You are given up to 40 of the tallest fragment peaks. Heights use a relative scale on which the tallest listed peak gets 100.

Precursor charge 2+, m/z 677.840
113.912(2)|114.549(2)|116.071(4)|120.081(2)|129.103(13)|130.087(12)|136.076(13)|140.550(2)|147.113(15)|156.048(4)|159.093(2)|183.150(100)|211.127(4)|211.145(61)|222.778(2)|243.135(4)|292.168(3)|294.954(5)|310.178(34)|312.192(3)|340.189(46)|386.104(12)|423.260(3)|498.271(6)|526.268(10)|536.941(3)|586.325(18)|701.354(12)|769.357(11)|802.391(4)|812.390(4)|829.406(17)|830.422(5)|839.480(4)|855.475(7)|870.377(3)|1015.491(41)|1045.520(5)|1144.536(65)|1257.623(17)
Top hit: PLEWQDYIYK, 99%
Chemical formula: C66H91N13O18
Calculated monoisotopic mass: 1353.6605 Da
Source protein: Gem-associated protein 6 (GEMIN6, Q8WXD5)
Location: 9-18
Taxon: Homo sapiens
Order not fixed by the main ion series: none
Interpreted peaks: 129.103: y1-H2O, 130.087: y1-NH3, 136.076: imm Y, 147.113: y1, 159.093: imm W, 183.150: a2, 211.145: b2, 243.135: int(LE), 292.168: y2-H2O, 310.178: y2, 312.192: a3, 340.189: b3, 423.260: y3, 498.271: a4, 526.268: b4, 586.325: y4, 701.354: y5, 769.357: b6, 812.390: y6-NH3, 829.406: y6, 1015.491: y7, 1144.536: y8, 1257.623: y9

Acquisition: Sampled organism(s): Homo sapiens. Fragmentation type: HCD.